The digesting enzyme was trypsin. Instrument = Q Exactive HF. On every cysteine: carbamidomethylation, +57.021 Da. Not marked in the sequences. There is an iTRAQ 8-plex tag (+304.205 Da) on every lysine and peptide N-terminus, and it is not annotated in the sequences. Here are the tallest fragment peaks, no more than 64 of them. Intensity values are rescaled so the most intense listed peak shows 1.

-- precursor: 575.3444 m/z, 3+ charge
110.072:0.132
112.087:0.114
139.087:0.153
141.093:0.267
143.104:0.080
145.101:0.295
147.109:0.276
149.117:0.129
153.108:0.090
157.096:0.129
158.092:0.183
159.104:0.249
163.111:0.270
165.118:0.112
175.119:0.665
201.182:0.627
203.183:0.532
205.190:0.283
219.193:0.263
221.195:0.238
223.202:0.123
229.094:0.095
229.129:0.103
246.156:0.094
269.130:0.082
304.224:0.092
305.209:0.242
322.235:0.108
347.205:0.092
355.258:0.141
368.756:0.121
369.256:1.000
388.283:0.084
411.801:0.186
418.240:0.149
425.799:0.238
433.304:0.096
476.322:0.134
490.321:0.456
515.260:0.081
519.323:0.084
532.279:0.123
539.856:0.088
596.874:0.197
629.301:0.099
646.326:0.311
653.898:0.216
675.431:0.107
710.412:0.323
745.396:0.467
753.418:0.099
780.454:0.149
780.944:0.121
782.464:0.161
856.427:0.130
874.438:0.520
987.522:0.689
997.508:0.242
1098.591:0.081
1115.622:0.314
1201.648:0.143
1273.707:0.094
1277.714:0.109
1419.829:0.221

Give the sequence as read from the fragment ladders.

The precursor ion (m/z 575.3444, charge 3+) has a neutral mass of 1723.011 Da.

From the C-terminus, the y series, with water plus one proton (19.018) as its origin:
y1 175.119: +156.101 = R
y2 246.156: +71.037 = A
y3 347.205: +101.049 = T
y4 418.240: +71.035 = A
y5 532.279: +114.039 = N
y6 646.326: +114.047 = N
y7 745.396: +99.070 = V
y8 874.438: +129.042 = E
y9 987.522: +113.084 = L/I
Last y ion to MH+: 736.50 = K(+304.21) with the terminal +304.21

Match: KIEVNNATAR, calculated mass 1723.020 Da. Caveat: nothing in these steps tells L from I.

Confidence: 99%
Annotated peaks: 112.087 [R-NH3 immonium]; 158.092 [y1-NH3]; 175.119 [y1]; 229.094 [int NN]; 229.129 [y2-NH3]; 246.156 [y2]; 347.205 [y3]; 369.256 [b1++]; 418.240 [y4]; 425.799 [b2++]; 490.321 [b3++]; 515.260 [y5-NH3]; 532.279 [y5]; 539.856 [b4++]; 596.874 [b5++]; 629.301 [y6-NH3]; 646.326 [y6]; 653.898 [b6++]; 745.396 [y7]; 856.427 [y8-H2O]; 874.438 [y8]; 987.522 [y9]